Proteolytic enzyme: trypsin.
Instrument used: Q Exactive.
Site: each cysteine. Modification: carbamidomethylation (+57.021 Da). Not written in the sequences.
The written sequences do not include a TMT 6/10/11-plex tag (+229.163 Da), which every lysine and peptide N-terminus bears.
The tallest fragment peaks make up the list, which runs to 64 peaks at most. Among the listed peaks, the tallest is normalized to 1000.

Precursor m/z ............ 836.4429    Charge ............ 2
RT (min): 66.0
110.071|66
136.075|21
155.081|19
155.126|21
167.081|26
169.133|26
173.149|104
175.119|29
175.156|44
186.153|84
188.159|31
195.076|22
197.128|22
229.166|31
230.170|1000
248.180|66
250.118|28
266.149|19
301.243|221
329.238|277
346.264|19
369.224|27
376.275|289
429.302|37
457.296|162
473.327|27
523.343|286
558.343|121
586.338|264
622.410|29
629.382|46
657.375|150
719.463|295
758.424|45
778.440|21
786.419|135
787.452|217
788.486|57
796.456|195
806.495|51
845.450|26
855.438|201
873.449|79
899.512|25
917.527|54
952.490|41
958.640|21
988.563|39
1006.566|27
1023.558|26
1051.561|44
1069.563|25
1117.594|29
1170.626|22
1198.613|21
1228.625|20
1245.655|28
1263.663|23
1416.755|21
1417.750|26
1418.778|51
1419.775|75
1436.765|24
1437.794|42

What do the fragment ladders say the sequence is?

The uncharged mass of the precursor at m/z 836.4429 (2+) is 1670.871 Da.

Starting from water plus a proton (19.018), the y series reads from the C-terminus:
y1 376.275: +357.257 = K(+229.16)
y2 523.343: +147.068 = F
y3 622.410: +99.067 = V
y4 719.463: +97.053 = P
The gap from the last y ion to the whole peptide (MH+) is 952.42, which corresponds to an unresolved gap

In the b series, reading runs from the N-terminus and begins at a proton (1.007):
b1 329.238: +328.231 = V with the terminal +229.16
b2 457.296: +128.058 = Q
b3 586.338: +129.042 = E
b4 657.375: +71.037 = A
b5 786.419: +129.044 = E

The complement of y 719.463 lies 167.00 from b 786.419: S(+79.97)

Sequence matched: VQEAES[Phospho]PVFK (theoretical mass 1670.869 Da).

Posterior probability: 99%
Interpreted peaks: 230.170 [cleaved tag]; 719.463 [y4]; 376.275 [y1]; 523.343 [y2]; 329.238 [b1]; 586.338 [b3]; 301.243 [a1]; 787.452 [parent-H3PO4++]; 855.438 [b6-H3PO4]; 457.296 [b2]; 657.375 [b4]; 786.419 [b5]; 558.343 [a3]; 788.486 [y5-H3PO4]; 917.527 [y6-H3PO4]; 629.382 [a4]; 758.424 [a5]; 1051.561 [b8-H3PO4]; 952.490 [b7-H3PO4]; 988.563 [y7-H3PO4]; 429.302 [a2]; 622.410 [y3]; 1245.655 [y9-H3PO4]; 169.133 [int PV-CO]; 197.128 [int PV]